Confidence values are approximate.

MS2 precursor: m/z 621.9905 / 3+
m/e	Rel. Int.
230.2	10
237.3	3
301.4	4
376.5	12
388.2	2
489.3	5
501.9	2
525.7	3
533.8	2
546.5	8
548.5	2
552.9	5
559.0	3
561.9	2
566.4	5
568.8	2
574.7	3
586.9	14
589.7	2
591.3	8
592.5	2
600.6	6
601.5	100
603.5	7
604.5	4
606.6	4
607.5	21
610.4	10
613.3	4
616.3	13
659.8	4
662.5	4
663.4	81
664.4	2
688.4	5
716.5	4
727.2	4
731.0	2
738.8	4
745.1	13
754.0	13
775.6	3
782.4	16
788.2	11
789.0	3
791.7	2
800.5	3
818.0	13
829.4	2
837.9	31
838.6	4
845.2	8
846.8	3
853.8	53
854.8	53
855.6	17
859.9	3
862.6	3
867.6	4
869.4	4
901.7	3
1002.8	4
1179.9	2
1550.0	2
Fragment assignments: -
Ranked matches: unknown

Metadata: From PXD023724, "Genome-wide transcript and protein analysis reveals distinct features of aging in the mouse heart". Taxonomy: Mus musculus. Sample conditions: strain: Diversity Outbred; material: heart; mixed in run: 10 mice of ages 6, 12 and 18 months, both sexes. Enzymatic digestion was performed using trypsin. MS/MS on Orbitrap Fusion, fragmentation by CID. Fragment m/z values are accurate only to about 0.5.